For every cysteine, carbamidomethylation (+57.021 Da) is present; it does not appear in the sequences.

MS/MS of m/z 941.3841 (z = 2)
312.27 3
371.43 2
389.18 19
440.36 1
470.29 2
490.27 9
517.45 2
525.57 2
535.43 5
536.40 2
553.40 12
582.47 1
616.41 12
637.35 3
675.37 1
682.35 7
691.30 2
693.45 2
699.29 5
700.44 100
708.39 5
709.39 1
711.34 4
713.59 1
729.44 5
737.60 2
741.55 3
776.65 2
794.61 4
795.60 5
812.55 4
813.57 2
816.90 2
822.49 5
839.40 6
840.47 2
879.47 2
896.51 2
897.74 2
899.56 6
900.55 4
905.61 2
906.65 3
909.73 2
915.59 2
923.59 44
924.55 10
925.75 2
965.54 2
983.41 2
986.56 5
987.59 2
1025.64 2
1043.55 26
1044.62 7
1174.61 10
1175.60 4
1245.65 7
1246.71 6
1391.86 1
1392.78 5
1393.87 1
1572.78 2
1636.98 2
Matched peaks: 1043.55 y10, 1174.61 y11, 490.27 b4, 1245.65 y12, 1044.62 y10 isotope, 839.40 b7, 1246.71 y12 isotope, 899.56 y8, 986.56 y9, 822.49 b7-NH3, 1392.78 y13, 708.39 b6, 1175.60 y11 isotope, 711.34 y6, 900.55 y8 isotope, 794.61 y7-H2O, 812.55 y7, 637.35 b5, 896.51 b8, 691.30 b6-NH3, 879.47 b8-NH3, 1572.78 b15, 987.59 y9 isotope, 840.47 b7 isotope, 983.41 b9, 813.57 y7 isotope, 1393.87 y13 isotope, 709.39 b6 isotope
Ranked matches:
* NMDEFAMGSSTENSAYK | 99%
Mods: none
Monoisotopic mass: 1880.7557 Da
Precursor mass error: -1.1 ppm
Matched intensity: 34%
Bonds covered: 9 of 16
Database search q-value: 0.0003
From protein: Glutamyl-tRNA(Gln) amidotransferase subunit A (gatA, O06491)
Location: 123-139
Organism: Bacillus subtilis
Measured neutral mass: 1880.754 Da
Peptide ends: one end was not made by the enzyme
Order taken from the database: N1-E4, E12-A15, Y16-K17

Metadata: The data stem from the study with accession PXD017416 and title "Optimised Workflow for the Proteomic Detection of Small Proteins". The sample was prepared from Bacillus subtilis subsp. subtilis str. 168. Experimental condition: strain: 168 trp+; material: cells (intracellular proteins); extract: Arg-C digest; method: LTQ Orbitrap Elite, CID. The fragments were produced by CID. Low-resolution MS/MS; allow 0.5 m/z on fragment masses.